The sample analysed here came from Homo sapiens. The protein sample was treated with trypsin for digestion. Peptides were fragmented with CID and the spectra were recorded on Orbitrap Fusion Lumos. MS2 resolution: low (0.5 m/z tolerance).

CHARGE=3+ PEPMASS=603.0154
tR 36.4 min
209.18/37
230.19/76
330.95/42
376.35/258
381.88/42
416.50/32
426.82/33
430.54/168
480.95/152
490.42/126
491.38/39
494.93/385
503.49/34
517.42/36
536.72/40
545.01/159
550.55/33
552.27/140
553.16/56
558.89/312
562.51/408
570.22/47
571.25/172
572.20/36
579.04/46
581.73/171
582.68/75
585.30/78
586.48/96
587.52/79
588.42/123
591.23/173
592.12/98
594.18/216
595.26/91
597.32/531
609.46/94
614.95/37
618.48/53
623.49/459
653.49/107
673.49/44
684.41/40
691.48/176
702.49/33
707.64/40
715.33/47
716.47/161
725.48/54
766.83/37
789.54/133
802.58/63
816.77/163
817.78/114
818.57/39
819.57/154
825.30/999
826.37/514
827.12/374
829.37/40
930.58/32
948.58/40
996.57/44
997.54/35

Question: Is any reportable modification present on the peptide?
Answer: The answer is yes: a TMT 6/10/11-plex tag on the N-terminus, a TMT 6/10/11-plex tag on K1 and a TMT 6/10/11-plex tag on K9.

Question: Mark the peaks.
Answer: 376.35 is y1 +K(tmt) | 562.51 is y2 +W | 691.48 is y3 +E | 819.57 is y4 +Q | 948.58 is y5 +E | 430.54 is b4++ | 494.93 is b5++ +E | 558.89 is b6++ +Q | 623.49 is b7++ +E | 716.47 is b8++ +W | 673.49 is y3-H2O | 597.32 is precursor-H2O+++

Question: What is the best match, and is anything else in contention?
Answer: (tmt)-K(tmt)TGNEQEWK(tmt) (very strong, 99%)

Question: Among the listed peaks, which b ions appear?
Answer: b4, b5, b6, b7 and b8.